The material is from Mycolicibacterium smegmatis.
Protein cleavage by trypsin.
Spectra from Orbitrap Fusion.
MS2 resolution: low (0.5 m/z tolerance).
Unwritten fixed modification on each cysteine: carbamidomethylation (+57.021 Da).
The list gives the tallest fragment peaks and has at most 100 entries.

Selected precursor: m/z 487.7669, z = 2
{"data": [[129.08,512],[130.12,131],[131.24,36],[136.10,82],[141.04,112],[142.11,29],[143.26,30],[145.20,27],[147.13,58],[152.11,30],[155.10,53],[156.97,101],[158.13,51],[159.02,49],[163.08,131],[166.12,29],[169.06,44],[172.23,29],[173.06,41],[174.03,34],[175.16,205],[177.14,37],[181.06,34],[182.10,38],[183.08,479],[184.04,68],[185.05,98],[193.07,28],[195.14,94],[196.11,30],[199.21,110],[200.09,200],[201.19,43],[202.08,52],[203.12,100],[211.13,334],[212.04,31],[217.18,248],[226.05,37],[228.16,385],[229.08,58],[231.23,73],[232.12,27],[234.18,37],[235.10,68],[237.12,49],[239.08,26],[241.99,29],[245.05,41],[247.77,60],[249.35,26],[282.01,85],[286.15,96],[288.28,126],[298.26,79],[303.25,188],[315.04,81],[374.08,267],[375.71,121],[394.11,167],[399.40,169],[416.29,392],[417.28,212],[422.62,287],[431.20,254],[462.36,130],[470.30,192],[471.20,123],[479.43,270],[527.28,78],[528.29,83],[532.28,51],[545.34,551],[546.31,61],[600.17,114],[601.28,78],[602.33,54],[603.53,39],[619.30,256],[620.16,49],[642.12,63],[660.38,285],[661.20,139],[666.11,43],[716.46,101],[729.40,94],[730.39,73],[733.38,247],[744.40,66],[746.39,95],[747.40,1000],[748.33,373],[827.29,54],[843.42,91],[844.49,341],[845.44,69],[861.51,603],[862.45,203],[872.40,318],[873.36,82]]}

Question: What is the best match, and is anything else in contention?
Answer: LNSDELRK
Reliability: 99%

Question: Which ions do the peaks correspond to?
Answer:
- y1-H2O, 129.08
- y1, 147.13
- a2, 200.09
- b2-NH3, 211.13
- b2, 228.16
- y2-NH3, 286.15
- y2, 303.25
- b3, 315.04
- y3, 416.29
- y7++, 431.20
- y4-H2O, 527.28
- y4-NH3, 528.29
- y4, 545.34
- y4 isotope, 546.31
- y5, 660.38
- y5 isotope, 661.20
- y6-H2O, 729.40
- y6, 747.40
- y6 isotope, 748.33
- y7-H2O, 843.42
- y7, 861.51
- y7 isotope, 862.45

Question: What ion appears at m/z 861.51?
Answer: Assignment for m/z 861.51: y7, i.e. the last 7 residues (NSDELRK), charge 1+.